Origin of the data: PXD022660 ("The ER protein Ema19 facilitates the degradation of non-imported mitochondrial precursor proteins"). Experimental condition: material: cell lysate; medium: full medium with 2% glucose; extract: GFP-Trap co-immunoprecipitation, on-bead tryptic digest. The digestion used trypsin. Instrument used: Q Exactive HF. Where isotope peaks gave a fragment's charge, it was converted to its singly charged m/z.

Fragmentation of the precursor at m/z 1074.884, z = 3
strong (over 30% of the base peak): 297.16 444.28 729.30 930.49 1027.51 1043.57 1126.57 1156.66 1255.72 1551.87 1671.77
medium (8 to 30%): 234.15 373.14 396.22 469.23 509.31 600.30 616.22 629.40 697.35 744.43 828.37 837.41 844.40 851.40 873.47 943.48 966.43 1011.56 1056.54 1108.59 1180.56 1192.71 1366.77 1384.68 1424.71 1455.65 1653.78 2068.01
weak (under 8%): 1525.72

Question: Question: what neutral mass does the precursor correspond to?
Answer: By the relation M = (m/z − 1.00728) × 3, M is 3221.630 Da.

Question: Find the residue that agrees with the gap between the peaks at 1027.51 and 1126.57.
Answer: The difference is 99.06, which corresponds to valine (V), residue mass 99.07.

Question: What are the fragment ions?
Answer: 234.15 y2, 297.16 int(PAQ), 373.14 b3, 396.22 int(PAQV), 444.28 y4, 509.31 int(PAQVI), 616.22 b5, 629.40 y6, 729.30 b6, 744.43 y7, 828.37 b7, 873.47 y8, 930.49 y9, 1027.51 b9, 1043.57 y10, 1126.57 b10, 1156.66 y11, 1255.72 y12, 1366.77 y13-NH3, 1551.87 y15, 1653.78 b15-H2O, 1671.77 b15

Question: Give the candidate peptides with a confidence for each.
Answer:
* (ac)-SQDENIVKAVEESAEPAQVILGEDGKPLSK (confident)